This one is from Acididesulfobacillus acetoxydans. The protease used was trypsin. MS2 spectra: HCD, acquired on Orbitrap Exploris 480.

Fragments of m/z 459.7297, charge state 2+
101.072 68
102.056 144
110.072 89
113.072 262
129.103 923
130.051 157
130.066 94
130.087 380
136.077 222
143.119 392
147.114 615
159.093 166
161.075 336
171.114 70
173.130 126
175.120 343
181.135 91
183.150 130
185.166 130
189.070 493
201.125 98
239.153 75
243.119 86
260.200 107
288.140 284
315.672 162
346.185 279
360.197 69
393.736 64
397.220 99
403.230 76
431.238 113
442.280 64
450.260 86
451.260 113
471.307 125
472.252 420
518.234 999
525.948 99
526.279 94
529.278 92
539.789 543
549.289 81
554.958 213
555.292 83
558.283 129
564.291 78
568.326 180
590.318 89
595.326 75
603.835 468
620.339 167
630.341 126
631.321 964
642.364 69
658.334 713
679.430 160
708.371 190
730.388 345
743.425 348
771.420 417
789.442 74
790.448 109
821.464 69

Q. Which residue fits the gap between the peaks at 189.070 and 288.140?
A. The step is 99.070; valine (V) has residue mass 99.068 and matches it.

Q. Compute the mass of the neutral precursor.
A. 917.445 Da. Working: subtract the proton mass 1.00728 from the m/z, then multiply by 2.

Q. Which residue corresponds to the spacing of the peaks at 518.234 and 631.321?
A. The residue mass of leucine or isoleucine (L/I) is 113.084, which matches the gap of 113.087.

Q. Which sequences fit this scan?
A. GMVLGDNGR
Est. probability: 0.98

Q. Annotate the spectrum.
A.
  161.075 a2
  175.120 y1
  189.070 b2
  288.140 b3
  346.185 y3
  518.234 y5
  631.321 y6
  730.388 y7